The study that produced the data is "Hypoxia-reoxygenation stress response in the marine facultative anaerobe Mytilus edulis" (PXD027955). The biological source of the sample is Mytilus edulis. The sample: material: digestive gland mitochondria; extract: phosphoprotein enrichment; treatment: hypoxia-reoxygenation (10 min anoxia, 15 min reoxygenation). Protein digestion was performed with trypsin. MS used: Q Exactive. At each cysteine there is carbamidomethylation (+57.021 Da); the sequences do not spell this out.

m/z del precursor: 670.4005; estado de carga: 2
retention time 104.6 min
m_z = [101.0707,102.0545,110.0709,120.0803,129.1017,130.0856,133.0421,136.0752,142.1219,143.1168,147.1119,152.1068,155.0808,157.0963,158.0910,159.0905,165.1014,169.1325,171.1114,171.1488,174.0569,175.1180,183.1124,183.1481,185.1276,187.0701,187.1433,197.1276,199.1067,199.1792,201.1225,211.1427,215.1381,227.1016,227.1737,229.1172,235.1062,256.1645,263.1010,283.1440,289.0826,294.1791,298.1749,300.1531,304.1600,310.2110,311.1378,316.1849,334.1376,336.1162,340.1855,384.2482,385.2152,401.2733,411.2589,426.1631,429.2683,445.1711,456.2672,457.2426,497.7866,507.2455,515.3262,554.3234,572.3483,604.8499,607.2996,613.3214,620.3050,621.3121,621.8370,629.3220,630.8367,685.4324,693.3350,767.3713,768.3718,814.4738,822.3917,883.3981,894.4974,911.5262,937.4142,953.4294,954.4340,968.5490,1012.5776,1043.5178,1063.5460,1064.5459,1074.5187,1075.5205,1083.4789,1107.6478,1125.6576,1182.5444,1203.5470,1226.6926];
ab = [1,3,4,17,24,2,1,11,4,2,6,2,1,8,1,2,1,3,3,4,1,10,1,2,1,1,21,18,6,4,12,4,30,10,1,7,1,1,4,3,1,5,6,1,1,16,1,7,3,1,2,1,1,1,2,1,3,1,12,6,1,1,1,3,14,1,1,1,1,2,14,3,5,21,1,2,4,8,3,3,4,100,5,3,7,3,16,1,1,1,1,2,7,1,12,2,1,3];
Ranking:
1. ITLTPEIGLNLR | very high
Mods: none
Calculated mass: 1338.7871 Da
Error: -0.5 ppm
Share of listed intensity explained: 59%
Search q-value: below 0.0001
Source protein: Major vault protein (MEDL_12087, A0A8S3QQT6)
Measured neutral mass: 1338.786 Da
Stretches of unproven order: L9-L11
Ions assigned:
911.53  y8
215.14  b2
187.14  a2
685.43  y6
197.13  b2-H2O
1012.58  y9
310.21  b3-H2O
572.35  y5
1125.66  y10
456.27  y8++
227.10  int PE
175.12  y1
814.47  y7
316.18  int TLT
199.11  int TP
298.17  int TLT-H2O
894.50  y8-NH3
102.05  immonium E
429.27  b4
1226.69  y11
554.32  y10-H2O++
171.11  int IG
143.12  int IG-CO
340.19  int PEI
411.26  b4-H2O
385.22  y3-NH3
497.79  y9-H2O++
300.15  int EIG
604.85  y11-H2O++
1107.65  y10-H2O
515.33  y4
158.09  y1-NH3
401.27  a4
Looks chimeric with: GVVEADFYYFK (2+, m/z 669.32): y1 147.11, b2 157.10, b3 256.16, y2 294.18, y3 457.24, y4 620.31, y5 767.37, y7 953.43